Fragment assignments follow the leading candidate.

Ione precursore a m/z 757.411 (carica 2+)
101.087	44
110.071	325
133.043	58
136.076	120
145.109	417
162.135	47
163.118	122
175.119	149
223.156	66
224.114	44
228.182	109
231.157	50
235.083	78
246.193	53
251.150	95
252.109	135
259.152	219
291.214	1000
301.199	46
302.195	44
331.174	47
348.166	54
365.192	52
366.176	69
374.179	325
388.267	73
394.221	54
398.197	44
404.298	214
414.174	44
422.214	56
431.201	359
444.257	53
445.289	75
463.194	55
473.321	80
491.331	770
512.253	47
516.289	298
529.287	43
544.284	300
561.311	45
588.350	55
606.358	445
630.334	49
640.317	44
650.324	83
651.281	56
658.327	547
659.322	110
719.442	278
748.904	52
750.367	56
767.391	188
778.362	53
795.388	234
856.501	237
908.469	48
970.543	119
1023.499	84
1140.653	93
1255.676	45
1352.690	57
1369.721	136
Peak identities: 291.214: y1, 404.298: y2, 491.331: y3, 606.358: y4, 719.442: y5, 856.501: y6, 970.543: y7, 1140.653: y9, 1255.676: y10, 259.152: b1, 374.179: b2, 431.201: b3, 544.284: b4, 658.327: b5, 795.388: b6, 398.197: b6²⁺, 908.469: b7, 1023.499: b8, 512.253: b8²⁺, 473.321: y3-H2O, 588.350: y4-H2O, 414.174: b3-NH3, 640.317: b5-H2O, 778.362: b6-NH3, 231.157: a1, 516.289: a4, 630.334: a5, 767.391: a6, 748.904: precursor-NH3²⁺, 223.156: int(HL-CO), 224.114: int(NH-CO), 251.150: int(HL), 252.109: int(NH), 365.192: int(LNH), 366.176: int(HLD), 422.214: int(GLNH), 110.071: imm. H, 145.109: cleaved tag
Ranked matches:
#1 [+144.1021]-NDGLNHLDSLK[+144.1021]: 99%
Modifications: an iTRAQ 4-plex tag on the N-terminus and an iTRAQ 4-plex tag on K11
Chemical formula: C59[13C]6H108N18[15N]2O21
Intensity explained: 80%
Bonds covered: 10 of 10
Peptide ends: one end was not made by the enzyme
Order taken from the database: none

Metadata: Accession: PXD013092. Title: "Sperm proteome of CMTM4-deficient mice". The origin of the sample is Mus musculus. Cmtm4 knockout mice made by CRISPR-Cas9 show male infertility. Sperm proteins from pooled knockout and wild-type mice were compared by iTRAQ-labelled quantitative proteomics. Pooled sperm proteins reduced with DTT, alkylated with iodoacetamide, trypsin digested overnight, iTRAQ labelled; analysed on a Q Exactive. Conditions of this sample: material: sperm; itraq mix: Cmtm4 knockout and wild type. Digested with trypsin. Tandem mass spectra were obtained on Q Exactive.